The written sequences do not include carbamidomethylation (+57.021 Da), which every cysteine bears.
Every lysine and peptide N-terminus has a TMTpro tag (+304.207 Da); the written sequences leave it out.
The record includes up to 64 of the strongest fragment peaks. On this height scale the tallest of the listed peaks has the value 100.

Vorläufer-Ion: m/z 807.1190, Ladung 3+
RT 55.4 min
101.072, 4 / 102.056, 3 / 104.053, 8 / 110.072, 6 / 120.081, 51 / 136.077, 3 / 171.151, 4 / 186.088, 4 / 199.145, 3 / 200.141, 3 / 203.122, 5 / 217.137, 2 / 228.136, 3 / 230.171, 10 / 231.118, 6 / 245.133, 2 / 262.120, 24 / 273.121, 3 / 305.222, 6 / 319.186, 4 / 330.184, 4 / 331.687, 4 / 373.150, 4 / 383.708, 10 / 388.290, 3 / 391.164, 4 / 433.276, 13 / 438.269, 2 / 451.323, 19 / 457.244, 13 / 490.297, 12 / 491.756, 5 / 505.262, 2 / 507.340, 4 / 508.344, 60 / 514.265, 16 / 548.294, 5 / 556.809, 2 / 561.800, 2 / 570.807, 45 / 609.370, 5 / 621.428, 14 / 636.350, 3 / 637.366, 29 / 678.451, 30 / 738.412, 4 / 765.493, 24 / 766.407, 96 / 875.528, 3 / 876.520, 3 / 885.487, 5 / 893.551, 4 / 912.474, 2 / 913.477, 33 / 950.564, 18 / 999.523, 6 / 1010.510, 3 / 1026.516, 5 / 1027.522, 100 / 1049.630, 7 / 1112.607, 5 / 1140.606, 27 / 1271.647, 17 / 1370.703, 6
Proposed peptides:
  QGFEFNIMVVGQSGLGK [secure, 99%]
Modifications: only the fixed ones
Molecular formula: C97[13C]14H177N23[15N]4O30S
Intensity explained: 77%
Backbone bonds with an ion: 14 of 16
Source protein: Septin-9 (Septin9, Q80UG5)
Residues: 293-309
Taxon: Mus musculus
What each peak is:
101.07: imm(Q)
102.06: imm(E)
104.05: imm(M)
120.08: imm(F)
171.15: internal VV-CO
186.09: internal GQ
199.15: internal VV
200.14: internal NI-CO
203.12: internal MV-CO
217.14: internal IM-CO
228.14: internal NI
231.12: internal MV
245.13: internal IM
262.12: internal FN
273.12: internal GQS
330.18: internal MVV
373.15: internal EFN-H2O
391.16: internal EFN
433.28: b(1)
438.27: y(6)-H2O 2+
451.32: y(1)
490.30: b(2)
508.34: y(2)
609.37: a(3)
621.43: y(3)
637.37: b(3)
678.45: y(4)
738.41: a(4)
766.41: b(4)
875.53: y(6)-H2O
876.52: y(6)-NH3
885.49: a(5)
913.48: b(5)
950.56: y(7)
999.52: a(6)
1027.52: b(6)
1049.63: y(8)
1112.61: a(7)
1140.61: b(7)
1271.65: b(8)

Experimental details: The sample was sourced from Mus musculus. Recorded for this sample: material: medial prefrontal cortex. Protein digestion was performed with trypsin. Instrument for these spectra: Orbitrap Fusion Lumos.